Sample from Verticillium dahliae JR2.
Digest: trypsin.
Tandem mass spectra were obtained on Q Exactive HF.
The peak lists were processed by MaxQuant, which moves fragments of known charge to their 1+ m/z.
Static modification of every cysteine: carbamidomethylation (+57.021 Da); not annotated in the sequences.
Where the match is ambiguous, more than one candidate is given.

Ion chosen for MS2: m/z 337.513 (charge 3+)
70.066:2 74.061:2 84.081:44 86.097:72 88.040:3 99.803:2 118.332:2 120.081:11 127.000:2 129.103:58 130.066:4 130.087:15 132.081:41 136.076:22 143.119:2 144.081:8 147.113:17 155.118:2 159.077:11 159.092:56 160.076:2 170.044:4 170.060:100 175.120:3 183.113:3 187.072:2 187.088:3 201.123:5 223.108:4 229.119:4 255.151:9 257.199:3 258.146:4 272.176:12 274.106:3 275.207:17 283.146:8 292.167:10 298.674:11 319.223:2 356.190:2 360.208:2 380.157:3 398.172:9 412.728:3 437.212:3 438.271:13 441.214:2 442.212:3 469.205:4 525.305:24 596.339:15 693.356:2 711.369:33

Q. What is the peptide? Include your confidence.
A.
1. WIDASYKK (0.90)

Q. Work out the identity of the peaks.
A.
* 147.113 = y1
* 74.061 = y1++
* 275.207 = y2
* 438.271 = y3
* 525.305 = y4
* 596.339 = y5
* 298.674 = y5++
* 711.369 = y6
* 356.190 = y6++
* 412.728 = y7++
* 129.103 = y1-H2O
* 130.087 = y1-NH3
* 257.199 = y2-H2O
* 693.356 = y6-H2O
* 272.176 = a2
* 159.077 = int. AS
* 187.072 = int. DA
* 201.123 = int. ID-CO
* 229.119 = int. ID
* 274.106 = int. DAS
* 292.167 = int. YK
* 84.081 = imm K-NH3
* 86.097 = imm L/I
* 88.040 = imm D
* 136.076 = imm Y
* 159.092 = imm W